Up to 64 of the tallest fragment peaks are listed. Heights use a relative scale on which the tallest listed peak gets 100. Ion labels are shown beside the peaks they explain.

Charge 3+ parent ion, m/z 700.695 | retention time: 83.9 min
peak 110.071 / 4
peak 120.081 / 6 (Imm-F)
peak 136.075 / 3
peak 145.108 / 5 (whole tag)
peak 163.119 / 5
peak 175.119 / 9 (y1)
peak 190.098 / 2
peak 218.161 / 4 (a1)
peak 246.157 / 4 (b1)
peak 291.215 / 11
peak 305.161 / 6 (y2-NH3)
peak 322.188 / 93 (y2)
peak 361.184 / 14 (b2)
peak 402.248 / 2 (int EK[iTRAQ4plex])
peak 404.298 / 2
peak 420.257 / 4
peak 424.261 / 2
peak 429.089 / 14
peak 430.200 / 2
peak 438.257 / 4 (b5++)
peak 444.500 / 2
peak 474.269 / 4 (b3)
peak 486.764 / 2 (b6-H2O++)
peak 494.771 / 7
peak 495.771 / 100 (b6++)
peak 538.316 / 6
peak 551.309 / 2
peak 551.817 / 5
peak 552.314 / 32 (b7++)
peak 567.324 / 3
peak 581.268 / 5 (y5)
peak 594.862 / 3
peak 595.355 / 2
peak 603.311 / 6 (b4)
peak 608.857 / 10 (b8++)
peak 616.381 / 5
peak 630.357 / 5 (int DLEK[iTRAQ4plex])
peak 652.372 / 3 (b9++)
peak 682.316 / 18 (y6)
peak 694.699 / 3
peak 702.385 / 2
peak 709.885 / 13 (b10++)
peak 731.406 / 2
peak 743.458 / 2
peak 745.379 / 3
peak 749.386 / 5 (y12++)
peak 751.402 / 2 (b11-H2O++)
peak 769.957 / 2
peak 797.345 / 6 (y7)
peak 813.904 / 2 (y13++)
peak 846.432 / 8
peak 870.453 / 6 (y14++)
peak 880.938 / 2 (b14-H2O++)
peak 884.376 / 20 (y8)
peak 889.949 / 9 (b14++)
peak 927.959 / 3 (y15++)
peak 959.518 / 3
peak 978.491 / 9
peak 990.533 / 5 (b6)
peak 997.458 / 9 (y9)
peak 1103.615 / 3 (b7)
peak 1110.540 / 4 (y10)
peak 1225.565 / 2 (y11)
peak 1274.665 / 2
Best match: [iTRAQ4plex]-TDLEK[iTRAQ4plex]DIISDTSGDFR [very high]
PTMs: an iTRAQ 4-plex tag on the N-terminus and an iTRAQ 4-plex tag on K5; Molecular formula: C84[13C]6H146N22[15N]2O33; Matched intensity: 78%; Bond coverage: 13 of 15; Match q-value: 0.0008; Neutral mass: 2099.063 Da

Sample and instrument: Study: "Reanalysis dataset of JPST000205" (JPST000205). Sample: Homo sapiens. Recorded for this sample: strain: HCT116; material: cells; health: colorectal cancer; itraq mix: metastatic clone (116, 117) vs non-metastatic parent clone (114, 115). Digest: trypsin. What were the spectra measured on? LTQ Orbitrap Velos.